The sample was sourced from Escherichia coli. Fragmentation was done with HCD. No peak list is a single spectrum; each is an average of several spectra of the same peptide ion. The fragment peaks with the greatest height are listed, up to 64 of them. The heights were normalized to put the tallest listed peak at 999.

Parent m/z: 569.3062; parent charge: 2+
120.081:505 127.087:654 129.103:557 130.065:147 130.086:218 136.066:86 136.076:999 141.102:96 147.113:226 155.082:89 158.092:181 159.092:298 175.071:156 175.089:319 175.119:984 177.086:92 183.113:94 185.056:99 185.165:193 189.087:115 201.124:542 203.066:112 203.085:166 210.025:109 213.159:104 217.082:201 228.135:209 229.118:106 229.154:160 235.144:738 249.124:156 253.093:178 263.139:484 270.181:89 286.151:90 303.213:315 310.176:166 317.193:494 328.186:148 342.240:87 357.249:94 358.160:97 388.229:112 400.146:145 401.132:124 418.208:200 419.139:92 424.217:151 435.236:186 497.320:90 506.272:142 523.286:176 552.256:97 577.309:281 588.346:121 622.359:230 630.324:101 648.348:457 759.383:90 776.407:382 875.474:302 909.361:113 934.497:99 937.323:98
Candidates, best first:
  VYVQAAAPYR | 98%
Mods: none | Molecular formula: C53H80N14O14 | Calculated monoisotopic mass: 1136.5978 Da | Protein: Probable aminoglycoside efflux pump (acrD, P24177) | Protein's organism: Escherichia coli
Fragment ions: {"immonium Y": 136.076, "y1-NH3": 158.092, "y1": 175.119, "a2": 235.144, "b2": 263.139, "y3-NH3": 418.208, "y3": 435.236, "y4": 506.272, "y5": 577.309, "y6": 648.348, "y7-NH3": 759.383, "y7": 776.407, "y8": 875.474}